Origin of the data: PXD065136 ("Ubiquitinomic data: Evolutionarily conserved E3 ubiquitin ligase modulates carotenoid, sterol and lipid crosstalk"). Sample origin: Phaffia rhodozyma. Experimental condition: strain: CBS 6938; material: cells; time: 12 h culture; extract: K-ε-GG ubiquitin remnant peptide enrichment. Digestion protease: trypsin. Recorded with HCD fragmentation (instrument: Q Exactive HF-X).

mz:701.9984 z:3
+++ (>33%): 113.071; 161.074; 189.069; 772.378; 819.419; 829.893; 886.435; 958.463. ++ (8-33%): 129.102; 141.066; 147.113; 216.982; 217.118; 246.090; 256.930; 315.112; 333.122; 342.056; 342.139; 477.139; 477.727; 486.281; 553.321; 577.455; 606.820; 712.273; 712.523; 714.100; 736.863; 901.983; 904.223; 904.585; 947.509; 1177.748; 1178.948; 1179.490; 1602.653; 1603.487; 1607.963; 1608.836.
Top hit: GMGSIDAMEHQKPSASSSGVK
Estimated confidence: almost certain
Modifications: none
Elemental formula: C85H142N26O32S2
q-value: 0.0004
Protein match: Inosine-5'-monophosphate dehydrogenase (A0A0F7SXB9)
Residues: 417-437
Species: Phaffia rhodozyma
Residues the ladder does not order: G1-M2, M8-E9, H10-Q11, P13-V20
Peaks accounted for: 129.102 [y1-18] | 147.113 [y1] | 161.074 [a2] | 189.069 [b2] | 246.090 [b3] | 315.112 [b4-18] | 333.122 [b4] | 606.820 [y12^2+] | 736.863 [y14^2+] | 772.378 [y15^2+] | 819.419 [y9] | 829.893 [y16^2+] | 886.435 [y17^2+] | 947.509 [y10] | 958.463 [y19^2+]